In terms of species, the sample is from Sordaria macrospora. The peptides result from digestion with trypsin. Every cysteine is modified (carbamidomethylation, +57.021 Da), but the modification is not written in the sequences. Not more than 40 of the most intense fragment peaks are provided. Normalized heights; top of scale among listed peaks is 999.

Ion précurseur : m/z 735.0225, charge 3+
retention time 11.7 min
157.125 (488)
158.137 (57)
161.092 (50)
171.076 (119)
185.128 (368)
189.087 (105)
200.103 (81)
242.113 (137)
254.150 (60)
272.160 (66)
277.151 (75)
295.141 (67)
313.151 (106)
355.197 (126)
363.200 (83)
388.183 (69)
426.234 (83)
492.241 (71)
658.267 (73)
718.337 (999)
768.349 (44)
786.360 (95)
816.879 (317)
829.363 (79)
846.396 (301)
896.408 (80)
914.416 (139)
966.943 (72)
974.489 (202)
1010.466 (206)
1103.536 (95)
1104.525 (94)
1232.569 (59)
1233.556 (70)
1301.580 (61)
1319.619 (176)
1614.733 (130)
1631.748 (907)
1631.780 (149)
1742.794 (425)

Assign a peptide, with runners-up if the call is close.
- ALSTAQPSQSEEKQPEETSR - confident

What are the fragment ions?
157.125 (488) [unassigned]
158.137 (57) [unassigned]
161.092 (50) [ST-CO internal]
171.076 (119) [ST-H2O internal]
185.128 (368) [b2]
189.087 (105) [ST internal]
200.103 (81) [AQ internal]
242.113 (137) [unassigned]
254.150 (60) [b3-H2O]
272.160 (66) [b3]
277.151 (75) [unassigned]
295.141 (67) [QPS-H2O internal]
313.151 (106) [QPS internal]
355.197 (126) [b4-H2O]
363.200 (83) [y3]
388.183 (69) [STAQ internal]
426.234 (83) [b5-H2O]
492.241 (71) [y4]
658.267 (73) [PSQSEE internal]
718.337 (999) [y6]
768.349 (44) [unassigned]
786.360 (95) [unassigned]
816.879 (317) [unassigned]
829.363 (79) [y7-NH3]
846.396 (301) [y7]
896.408 (80) [unassigned]
914.416 (139) [unassigned]
966.943 (72) [unassigned]
974.489 (202) [y8]
1010.466 (206) [unassigned]
1103.536 (95) [y9]
1104.525 (94) [unassigned]
1232.569 (59) [y10]
1233.556 (70) [unassigned]
1301.580 (61) [unassigned]
1319.619 (176) [y11]
1614.733 (130) [y14-NH3]
1631.748 (907) [y14]
1631.780 (149) [unassigned]
1742.794 (425) [y15-NH3]